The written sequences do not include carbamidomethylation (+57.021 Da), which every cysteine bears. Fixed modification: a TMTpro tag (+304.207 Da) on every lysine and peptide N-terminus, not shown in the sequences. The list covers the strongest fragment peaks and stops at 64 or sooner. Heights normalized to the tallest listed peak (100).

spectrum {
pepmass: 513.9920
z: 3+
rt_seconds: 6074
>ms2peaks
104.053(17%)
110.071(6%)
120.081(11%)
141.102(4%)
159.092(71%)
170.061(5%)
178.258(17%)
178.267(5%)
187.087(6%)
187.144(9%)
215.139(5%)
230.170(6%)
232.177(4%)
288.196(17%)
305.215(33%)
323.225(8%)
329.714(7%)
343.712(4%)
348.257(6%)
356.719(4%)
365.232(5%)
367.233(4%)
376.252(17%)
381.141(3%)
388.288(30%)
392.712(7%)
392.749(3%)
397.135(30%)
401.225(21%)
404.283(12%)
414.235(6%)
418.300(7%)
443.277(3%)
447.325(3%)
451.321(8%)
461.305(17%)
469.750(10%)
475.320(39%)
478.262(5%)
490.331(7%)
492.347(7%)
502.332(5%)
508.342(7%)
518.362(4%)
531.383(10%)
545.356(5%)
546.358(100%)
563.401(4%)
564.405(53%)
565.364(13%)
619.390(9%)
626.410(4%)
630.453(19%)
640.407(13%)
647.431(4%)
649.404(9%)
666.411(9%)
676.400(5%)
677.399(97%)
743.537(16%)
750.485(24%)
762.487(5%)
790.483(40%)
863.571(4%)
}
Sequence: AVAMLWKL
Posterior probability: 99%
Molecular formula: C61[13C]14H124N12[15N]4O15S; Theoretical neutral mass: 1538.9504 Da; Precursor error: +2.5 ppm; Matched intensity: 56%; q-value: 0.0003; Source protein: Succinate dehydrogenase [ubiquinone] cytochrome b small subunit, mitochondrial (Sdhd, Q9CXV1); Organism: Mus musculus; Order not fixed by the main ion series: K7-L8
Identified fragments:
104.05 → imm M
159.09 → imm W
305.22 → cleaved tag
348.26 → a1
367.23 → y3-NH3 2+
376.25 → b1
447.33 → a2
475.32 → b2
518.36 → a3
546.36 → b3
564.41 → y2
619.39 → int WK
649.40 → a4
677.40 → b4
750.49 → y3
762.49 → a5
790.48 → b5
863.57 → y4

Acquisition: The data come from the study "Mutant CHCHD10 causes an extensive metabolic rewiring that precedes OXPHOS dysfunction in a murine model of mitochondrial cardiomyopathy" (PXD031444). Sampled organism(s): Mus musculus. Experimental condition: material: heart. Protease for the digest: trypsin. The instrument in this experiment was Orbitrap Fusion Lumos; ions were fragmented by HCD.